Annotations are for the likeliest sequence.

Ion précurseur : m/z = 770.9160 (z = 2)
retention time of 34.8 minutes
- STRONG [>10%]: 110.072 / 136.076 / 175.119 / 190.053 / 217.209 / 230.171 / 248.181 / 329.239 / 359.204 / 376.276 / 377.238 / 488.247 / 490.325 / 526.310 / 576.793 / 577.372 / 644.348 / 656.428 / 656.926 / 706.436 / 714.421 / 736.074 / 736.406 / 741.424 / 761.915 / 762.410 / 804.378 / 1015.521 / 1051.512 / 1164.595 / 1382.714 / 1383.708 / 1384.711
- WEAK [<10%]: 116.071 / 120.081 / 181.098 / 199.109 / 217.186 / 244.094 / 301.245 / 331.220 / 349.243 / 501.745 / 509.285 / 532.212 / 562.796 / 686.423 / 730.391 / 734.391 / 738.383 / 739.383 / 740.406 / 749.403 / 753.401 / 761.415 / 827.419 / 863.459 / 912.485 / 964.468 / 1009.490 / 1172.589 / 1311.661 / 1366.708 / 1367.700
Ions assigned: 175.119 y1+; 526.310 y4+; 827.419 y6+; 964.468 y7+; 1051.512 y8+; 1164.595 y9+; 377.238 b1+; 490.325 b2+; 714.421 b4+; 1015.521 b6+; 576.793 b7++; 1366.708 b9+; 509.285 y4-NH3+; 349.243 a1+; 686.423 a4+; 761.915 prec-H2O++; 762.410 prec-NH3++; 110.072 imm H; 120.081 imm F; 230.171 cleaved tag; 1367.700 b9+ isotope
What it could be:
* (tmt)-FLSHWDHITR (very high)
Modified residues: a TMT 6/10/11-plex tag on the N-terminus; Calculated mass: 1539.8149 Da; Precursor error: +1.6 ppm; Explained intensity: 46%; Backbone bonds with an ion: 7 of 9; From protein: Enoyl-CoA hydratase, mitochondrial (Echs1, P14604); Species: Rattus norvegicus; Measured neutral mass: 1539.817 Da

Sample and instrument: The sample was sourced from Rattus norvegicus. Experimental condition: material: adenohypophysis; multiplexed conditions: negative control and GnRH (gonadorelin) treated. The peptides result from digestion with trypsin. Instrument used: Q Exactive HF. Fragmentation used: HCD.